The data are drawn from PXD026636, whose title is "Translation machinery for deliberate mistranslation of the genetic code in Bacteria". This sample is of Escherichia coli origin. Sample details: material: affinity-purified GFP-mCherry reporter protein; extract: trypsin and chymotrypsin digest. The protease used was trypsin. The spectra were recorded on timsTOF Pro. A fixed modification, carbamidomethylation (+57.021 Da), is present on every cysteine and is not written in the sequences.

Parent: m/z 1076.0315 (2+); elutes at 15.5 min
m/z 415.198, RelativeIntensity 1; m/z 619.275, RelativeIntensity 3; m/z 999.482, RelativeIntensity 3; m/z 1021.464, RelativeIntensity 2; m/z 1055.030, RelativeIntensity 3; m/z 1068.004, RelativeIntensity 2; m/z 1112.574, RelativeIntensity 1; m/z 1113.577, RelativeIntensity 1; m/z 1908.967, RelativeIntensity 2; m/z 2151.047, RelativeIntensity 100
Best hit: [Carbamyl]-AQATGFYGSLLPSPDVHGYK
Estimated probability: 0.40
Explained peaks:
m/z 415.198, RelativeIntensity 1, ann b4; m/z 619.275, RelativeIntensity 3, ann b6; m/z 999.482, RelativeIntensity 3, ann y9; m/z 1021.464, RelativeIntensity 2, ann b10-H2O; m/z 1055.030, RelativeIntensity 3, ann unknown; m/z 1068.004, RelativeIntensity 2, ann unknown; m/z 1112.574, RelativeIntensity 1, ann y10; m/z 1113.577, RelativeIntensity 1, ann y10 M+1; m/z 1908.967, RelativeIntensity 2, ann y18; m/z 2151.047, RelativeIntensity 100, ann parent